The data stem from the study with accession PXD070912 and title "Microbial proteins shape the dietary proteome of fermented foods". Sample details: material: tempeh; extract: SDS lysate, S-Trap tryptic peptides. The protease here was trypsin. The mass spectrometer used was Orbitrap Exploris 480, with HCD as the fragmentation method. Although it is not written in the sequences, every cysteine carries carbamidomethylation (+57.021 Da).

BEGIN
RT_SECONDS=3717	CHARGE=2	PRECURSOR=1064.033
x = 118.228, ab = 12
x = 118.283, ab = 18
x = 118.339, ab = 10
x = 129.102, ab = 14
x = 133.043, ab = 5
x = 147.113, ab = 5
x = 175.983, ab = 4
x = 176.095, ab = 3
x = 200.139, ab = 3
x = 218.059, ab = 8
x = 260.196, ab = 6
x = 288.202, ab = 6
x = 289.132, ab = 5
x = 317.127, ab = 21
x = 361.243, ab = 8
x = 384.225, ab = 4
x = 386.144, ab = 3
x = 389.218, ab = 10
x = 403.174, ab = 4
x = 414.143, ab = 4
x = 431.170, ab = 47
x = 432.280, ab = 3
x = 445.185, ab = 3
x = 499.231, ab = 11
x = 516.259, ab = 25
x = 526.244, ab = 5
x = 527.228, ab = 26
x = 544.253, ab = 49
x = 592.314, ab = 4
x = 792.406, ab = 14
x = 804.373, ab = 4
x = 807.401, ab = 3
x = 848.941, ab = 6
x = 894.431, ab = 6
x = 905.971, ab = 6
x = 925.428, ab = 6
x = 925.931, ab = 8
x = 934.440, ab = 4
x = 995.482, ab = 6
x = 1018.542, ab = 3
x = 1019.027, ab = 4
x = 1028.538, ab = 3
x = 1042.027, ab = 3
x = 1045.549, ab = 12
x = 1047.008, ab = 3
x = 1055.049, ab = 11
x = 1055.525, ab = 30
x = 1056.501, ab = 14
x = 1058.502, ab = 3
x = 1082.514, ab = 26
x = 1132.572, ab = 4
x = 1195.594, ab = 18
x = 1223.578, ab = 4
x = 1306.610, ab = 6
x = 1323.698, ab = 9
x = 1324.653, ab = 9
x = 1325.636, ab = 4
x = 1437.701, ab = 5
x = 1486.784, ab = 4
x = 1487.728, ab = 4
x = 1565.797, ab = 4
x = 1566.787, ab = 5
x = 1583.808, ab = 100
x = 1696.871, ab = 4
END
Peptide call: CGVNIPYKISTSTNCATIK
Probability correct: 99%
Mods: only the fixed ones
Chemical formula: C90H151N25O30S2
Cleavages seen: 15 of 18
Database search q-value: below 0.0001
Observed mass: 2126.051 Da
Residues the ladder does not order: C1-G2, P6-Y7, T13-N14
Fragment ions: 129.102 is y1-H2O, 133.043 is a1, 147.113 is y1, 218.059 is b2, 260.196 is y2, 289.132 is a3, 317.127 is b3, 361.243 is y3, 384.225 is internal GVNI, 389.218 is internal PYK, 403.174 is a4, 414.143 is b4-NH3, 431.170 is b4, 432.280 is y4, 516.259 is a5, 526.244 is b5-H2O, 527.228 is b5-NH3, 544.253 is b5, 592.314 is y5, 792.406 is y14++, 804.373 is b7, 807.401 is y7, 848.941 is y15++, 894.431 is y8, 905.971 is y16++, 925.428 is b17-H2O++, 925.931 is b17-NH3++, 934.440 is b17++, 995.482 is y9, 1045.549 is b9, 1055.525 is parent-NH3++, 1082.514 is y10, 1132.572 is b10, 1195.594 is y11, 1323.698 is y12, 1565.797 is y14-H2O, 1566.787 is y14-NH3, 1583.808 is y14